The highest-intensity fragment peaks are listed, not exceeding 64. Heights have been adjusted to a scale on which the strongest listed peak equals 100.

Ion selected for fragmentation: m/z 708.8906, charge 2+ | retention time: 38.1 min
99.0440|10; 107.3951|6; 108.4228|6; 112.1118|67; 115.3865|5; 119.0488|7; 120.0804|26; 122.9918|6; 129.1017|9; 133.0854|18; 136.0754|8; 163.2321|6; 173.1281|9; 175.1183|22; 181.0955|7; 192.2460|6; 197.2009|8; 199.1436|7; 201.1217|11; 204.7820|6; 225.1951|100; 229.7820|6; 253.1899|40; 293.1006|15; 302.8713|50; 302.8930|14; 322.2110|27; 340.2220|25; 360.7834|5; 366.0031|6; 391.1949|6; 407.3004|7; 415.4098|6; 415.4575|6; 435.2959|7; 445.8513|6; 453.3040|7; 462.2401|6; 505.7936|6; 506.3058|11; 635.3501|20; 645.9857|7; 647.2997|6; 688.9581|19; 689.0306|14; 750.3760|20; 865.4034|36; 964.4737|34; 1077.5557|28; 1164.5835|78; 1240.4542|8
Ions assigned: 175.1183 [y(1) +R]; 506.3058 [y(4) +AFI]; 635.3501 [y(5) +E]; 750.3760 [y(6) +D]; 865.4034 [y(7) +D]; 964.4737 [y(8) +V]; 1077.5557 [y(9) +L]; 1164.5835 [y(10) +S]; 253.1899 [b(2) +[Delta:H(2)C(2)]-LL]; 340.2220 [b(3) +S]; 453.3040 [b(4) +L]; 322.2110 [b(3)-H2O]; 435.2959 [b(4)-H2O]; 112.1118 [a(1)]; 225.1951 [a(2)]; 173.1281 [internal LS-CO]; 201.1217 [internal LS]; 120.0804 [imm F]
Peptide call: [Delta:H(2)C(2)]-LLSLVDDEAFIR - medium, 75%

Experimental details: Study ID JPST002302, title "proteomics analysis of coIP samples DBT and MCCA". The sample analysed here came from Mus musculus. Sample details: treatment: anti-DBT antibody pull-down. Proteolysis was carried out with trypsin. These are HCD spectra acquired on Q Exactive.